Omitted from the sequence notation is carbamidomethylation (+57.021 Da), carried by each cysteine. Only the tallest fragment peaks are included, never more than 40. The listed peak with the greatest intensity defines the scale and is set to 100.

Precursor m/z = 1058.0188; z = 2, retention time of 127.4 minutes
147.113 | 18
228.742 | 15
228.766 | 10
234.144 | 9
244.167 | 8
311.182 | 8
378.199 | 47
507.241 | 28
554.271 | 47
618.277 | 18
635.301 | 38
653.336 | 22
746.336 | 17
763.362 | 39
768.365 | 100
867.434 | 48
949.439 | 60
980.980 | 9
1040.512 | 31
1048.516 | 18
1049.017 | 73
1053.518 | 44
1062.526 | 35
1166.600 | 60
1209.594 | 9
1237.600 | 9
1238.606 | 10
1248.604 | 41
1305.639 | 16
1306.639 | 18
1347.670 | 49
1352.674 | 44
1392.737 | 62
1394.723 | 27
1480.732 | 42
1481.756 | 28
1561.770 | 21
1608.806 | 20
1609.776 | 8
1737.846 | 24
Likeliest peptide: GPRQDVDVWLWQQEGSSK, 0.99
Mods: none
Formula: C93H139N27O30
Calculated mass: 2114.0181 Da
Precursor error: +2.3 ppm
Intensity explained: 78%
Cleavages seen: 14 of 17
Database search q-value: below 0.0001
Source protein: 3-hydroxyanthranilate 3,4-dioxygenase (Haao, Q78JT3)
Residues: 221-238
Organism: Mus musculus
Measured neutral mass: 2114.023 Da
Order not shown by the fragments: G1-P2, Q4-D5, G15-S16
Labelled peaks: 768.365 [b7], 1049.017 [precursor-H2O++], 1166.600 [b10], 949.439 [y8], 1347.670 [y11], 867.434 [b8], 378.199 [y4], 554.271 [b5], 1053.518 [b9], 1352.674 [b11], 1480.732 [b12], 1248.604 [y10], 763.362 [y7], 635.301 [y6], 1062.526 [y9], 507.241 [y5], 1737.846 [b14], 653.336 [b6], 1561.770 [y13], 1608.806 [b13], 147.113 [y1], 618.277 [y6-NH3], 746.336 [y7-NH3], 234.144 [y2], 980.980 [y16++], 311.182 [b3]

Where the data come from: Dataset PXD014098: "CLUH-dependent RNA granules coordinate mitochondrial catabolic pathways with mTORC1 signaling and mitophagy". The analysed material came from Mus musculus. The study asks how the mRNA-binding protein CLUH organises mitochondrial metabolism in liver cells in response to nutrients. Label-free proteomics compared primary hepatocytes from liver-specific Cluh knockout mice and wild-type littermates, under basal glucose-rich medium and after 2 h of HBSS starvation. Experimental condition: material: primary hepatocytes; genotype: liver-specific Cluh knockout. Digestion of the proteins employed trypsin. The mass spectrometer used was Q Exactive, with HCD as the fragmentation method.